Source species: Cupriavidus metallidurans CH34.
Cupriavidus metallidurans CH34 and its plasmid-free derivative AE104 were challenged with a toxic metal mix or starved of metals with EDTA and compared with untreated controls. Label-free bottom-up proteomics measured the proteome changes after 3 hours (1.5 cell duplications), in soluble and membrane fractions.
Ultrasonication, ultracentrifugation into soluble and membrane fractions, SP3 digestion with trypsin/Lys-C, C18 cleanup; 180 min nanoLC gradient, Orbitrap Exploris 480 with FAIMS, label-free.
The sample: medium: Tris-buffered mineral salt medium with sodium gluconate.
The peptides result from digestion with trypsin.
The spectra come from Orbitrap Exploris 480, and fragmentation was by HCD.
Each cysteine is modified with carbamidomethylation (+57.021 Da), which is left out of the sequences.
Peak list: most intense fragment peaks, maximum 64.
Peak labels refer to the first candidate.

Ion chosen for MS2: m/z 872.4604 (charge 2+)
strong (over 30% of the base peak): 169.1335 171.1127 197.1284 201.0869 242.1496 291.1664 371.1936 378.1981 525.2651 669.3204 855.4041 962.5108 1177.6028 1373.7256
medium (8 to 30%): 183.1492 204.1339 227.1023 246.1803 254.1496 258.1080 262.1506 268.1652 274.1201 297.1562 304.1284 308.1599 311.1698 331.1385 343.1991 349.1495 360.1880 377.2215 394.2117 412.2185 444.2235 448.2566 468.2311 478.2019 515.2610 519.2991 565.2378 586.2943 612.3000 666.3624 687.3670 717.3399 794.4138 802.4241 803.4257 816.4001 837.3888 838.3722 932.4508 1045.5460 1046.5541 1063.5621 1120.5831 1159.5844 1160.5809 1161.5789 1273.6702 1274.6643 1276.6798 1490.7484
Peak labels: 1177.60 y12, 962.51 y9, 169.13 internal PV-CO, 242.15 b3, 171.11 b2, 1373.73 y14, 197.13 internal PV, 371.19 b4, 201.09 internal AE, 1161.58 y12-NH3 isotope, 343.20 a4, 1160.58 y12-NH3, 258.11 internal GAE, 297.16 internal PAQ, 666.36 y6, 1276.68 y13, 687.37 y14++, 586.29 internal PAQFAA, 254.15 internal PVG, 1120.58 y11, 1046.55 y10-H2O isotope, 1159.58 y12-H2O, 519.30 y5, 448.26 y4, 412.22 internal PVGGT, 794.41 y7, 246.18 y2, 1045.55 y10-H2O, 1063.56 y10, 377.22 y3, 274.12 internal AAM, 515.26 internal PAQFA, 311.17 internal PVGG, 227.10 internal EP, 444.22 internal PAQF
Putative peptide: LGAEPVGGTPAQFAAMVK - very strong
Modified residues: none; Chemical formula: C78H126N20O23S; Calculated mass: 1742.9025 Da; Precursor mass error: +2.1 ppm; Explained intensity: 66%; Species: Cupriavidus metallidurans; Precursor neutral mass: 1742.906 Da; Stretches of unproven order: L1-G2, P10-A11, V17-K18